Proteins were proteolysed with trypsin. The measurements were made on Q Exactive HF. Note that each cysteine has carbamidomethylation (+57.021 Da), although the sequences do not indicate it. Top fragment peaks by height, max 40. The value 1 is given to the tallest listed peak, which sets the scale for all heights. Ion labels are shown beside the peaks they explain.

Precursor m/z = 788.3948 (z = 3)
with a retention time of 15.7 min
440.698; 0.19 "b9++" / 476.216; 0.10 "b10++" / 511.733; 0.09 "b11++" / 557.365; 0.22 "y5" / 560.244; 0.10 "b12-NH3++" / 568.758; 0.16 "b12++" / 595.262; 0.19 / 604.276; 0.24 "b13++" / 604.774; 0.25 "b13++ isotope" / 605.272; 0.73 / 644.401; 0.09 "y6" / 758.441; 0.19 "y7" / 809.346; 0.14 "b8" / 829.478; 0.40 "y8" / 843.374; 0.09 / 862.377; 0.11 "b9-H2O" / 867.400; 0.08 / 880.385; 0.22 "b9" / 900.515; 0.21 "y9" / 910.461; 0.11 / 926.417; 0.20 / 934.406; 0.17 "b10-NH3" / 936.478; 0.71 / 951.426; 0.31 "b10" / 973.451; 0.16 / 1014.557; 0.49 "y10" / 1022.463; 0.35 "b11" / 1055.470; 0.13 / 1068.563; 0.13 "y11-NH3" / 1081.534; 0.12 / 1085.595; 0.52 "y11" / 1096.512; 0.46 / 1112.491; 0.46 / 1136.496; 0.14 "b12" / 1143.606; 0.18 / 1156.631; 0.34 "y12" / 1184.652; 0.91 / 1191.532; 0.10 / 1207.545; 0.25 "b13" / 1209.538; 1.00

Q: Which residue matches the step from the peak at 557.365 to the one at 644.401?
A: Measured gap 87.036 versus residue mass 87.032: a match to serine (S).

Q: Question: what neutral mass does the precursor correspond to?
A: Result 2362.163 Da; calc: (m/z − 1.00728) × 3.

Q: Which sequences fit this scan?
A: PHSASNTNAAANAAANAANSPITVK
Est. probability: 0.99

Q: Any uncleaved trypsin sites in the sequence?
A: Zero missed sites.

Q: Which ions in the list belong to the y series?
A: y5, y6, y7, y8, y9, y10, y11 and y12.